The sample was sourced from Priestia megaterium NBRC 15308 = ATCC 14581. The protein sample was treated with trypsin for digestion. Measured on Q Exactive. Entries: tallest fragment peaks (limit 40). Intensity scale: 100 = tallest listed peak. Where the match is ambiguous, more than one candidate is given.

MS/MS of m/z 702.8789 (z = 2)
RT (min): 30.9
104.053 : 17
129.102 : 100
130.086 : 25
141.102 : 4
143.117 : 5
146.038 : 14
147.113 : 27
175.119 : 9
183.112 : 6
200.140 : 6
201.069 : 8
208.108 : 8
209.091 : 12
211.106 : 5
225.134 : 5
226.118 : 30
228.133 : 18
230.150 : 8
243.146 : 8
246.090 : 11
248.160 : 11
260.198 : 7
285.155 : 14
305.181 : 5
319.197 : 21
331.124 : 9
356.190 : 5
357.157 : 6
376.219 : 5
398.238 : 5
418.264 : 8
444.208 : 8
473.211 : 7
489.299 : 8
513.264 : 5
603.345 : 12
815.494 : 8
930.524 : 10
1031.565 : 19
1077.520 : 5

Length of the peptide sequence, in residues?
Length: 13 residues.

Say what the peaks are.
147.113 = y1; 248.160 = y2; 319.197 = y3; 418.264 = y4; 489.299 = y5; 603.345 = y6; 815.494 = y8; 930.524 = y9; 1031.565 = y10; 246.090 = b2; 129.102 = y1-H2O; 130.086 = y1-NH3; 230.150 = y2-H2O; 357.157 = b3-NH3; 285.155 = internal-VNA; 356.190 = internal-NAVA; 398.238 = internal-LVNA; 104.053 = imm M

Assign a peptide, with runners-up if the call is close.
MNKTDLVNAVATK (prob. 0.99)

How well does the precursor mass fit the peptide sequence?
The m/z should be 702.8794 in theory, so the error is -0.7 ppm.

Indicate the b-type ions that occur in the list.
b2.

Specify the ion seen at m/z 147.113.
m/z 147.113: y1, the last residue (K), charge 1+.